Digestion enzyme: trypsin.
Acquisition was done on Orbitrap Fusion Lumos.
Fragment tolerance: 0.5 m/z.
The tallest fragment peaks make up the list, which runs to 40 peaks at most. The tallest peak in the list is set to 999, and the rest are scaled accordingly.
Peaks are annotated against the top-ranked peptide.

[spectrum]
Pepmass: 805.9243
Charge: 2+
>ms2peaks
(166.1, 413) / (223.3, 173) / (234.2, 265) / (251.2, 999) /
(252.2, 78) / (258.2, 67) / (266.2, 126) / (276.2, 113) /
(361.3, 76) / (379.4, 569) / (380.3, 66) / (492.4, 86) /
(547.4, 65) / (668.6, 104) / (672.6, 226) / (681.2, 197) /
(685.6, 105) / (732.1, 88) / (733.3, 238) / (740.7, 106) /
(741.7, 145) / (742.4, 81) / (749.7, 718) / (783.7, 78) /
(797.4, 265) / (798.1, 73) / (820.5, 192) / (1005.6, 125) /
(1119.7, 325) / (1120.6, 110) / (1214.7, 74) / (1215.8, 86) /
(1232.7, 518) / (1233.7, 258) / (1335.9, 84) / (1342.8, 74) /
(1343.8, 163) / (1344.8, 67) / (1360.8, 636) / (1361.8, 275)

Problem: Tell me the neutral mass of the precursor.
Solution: 1609.834 Da, from (m/z − 1.00728) × 2.

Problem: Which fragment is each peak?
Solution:
- 276.2: y2
- 547.4: y4
- 733.3: y5
- 820.5: y6
- 1005.6: y7
- 1119.7: y8
- 1232.7: y9
- 1360.8: y10
- 681.2: y10++
- 749.7: y11++
- 251.2: b2
- 379.4: b3
- 492.4: b4
- 1335.9: b10
- 668.6: b10++
- 258.2: y2-H2O
- 1214.7: y9-H2O
- 1215.8: y9-NH3
- 1342.8: y10-H2O
- 1343.8: y10-NH3
- 234.2: b2-NH3
- 361.3: b3-H2O
- 223.3: a2
- 380.3: b3 13C
- 1120.6: y8 13C
- 1233.7: y9 13C
- 1344.8: y10-NH3 13C
- 1361.8: y10 13C

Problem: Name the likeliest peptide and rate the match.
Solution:
* IHQLNK(cam)SWRDEK, very likely